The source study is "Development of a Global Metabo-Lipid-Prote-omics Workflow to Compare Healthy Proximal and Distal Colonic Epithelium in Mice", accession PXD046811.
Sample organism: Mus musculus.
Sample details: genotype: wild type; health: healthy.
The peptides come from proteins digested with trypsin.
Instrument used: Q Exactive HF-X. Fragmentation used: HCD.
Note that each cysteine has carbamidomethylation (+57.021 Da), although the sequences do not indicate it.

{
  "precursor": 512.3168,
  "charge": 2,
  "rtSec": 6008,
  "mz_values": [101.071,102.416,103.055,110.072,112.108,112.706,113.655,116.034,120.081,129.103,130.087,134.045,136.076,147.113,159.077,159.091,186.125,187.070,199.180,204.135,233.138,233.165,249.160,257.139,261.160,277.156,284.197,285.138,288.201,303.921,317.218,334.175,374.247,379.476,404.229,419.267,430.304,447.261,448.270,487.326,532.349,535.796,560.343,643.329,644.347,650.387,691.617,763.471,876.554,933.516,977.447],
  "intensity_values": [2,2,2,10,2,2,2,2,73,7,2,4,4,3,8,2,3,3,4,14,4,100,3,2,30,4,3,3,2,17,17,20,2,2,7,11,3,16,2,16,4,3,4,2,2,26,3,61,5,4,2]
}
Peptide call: FILYGLIGK, almost certain
Calculated monoisotopic mass: 1022.6165 Da
Precursor error: +2.5 ppm
Matched intensity: 78%
Cleavages seen: 8 of 8
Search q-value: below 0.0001
From protein: Tenascin XB (Tnxb, A0A5F8MPH8)
Organism: Mus musculus
Peak identities:
| m/z | ion |
|---|---|
| 147.113 | y1 |
| 204.135 | y2 |
| 317.218 | y3 |
| 430.304 | y4 |
| 487.326 | y5 |
| 650.387 | y6 |
| 763.471 | y7 |
| 876.554 | y8 |
| 261.160 | b2 |
| 374.247 | b3 |
| 129.103 | y1-H2O |
| 130.087 | y1-NH3 |
| 186.125 | y2-H2O |
| 233.165 | a2 |
| 249.160 | internal-LY-CO |
| 277.156 | internal-LY |
| 284.197 | internal-GLI |
| 334.175 | internal-LYG |
| 447.261 | internal-ILYG |
| 120.081 | F immonium |
| 136.076 | Y immonium |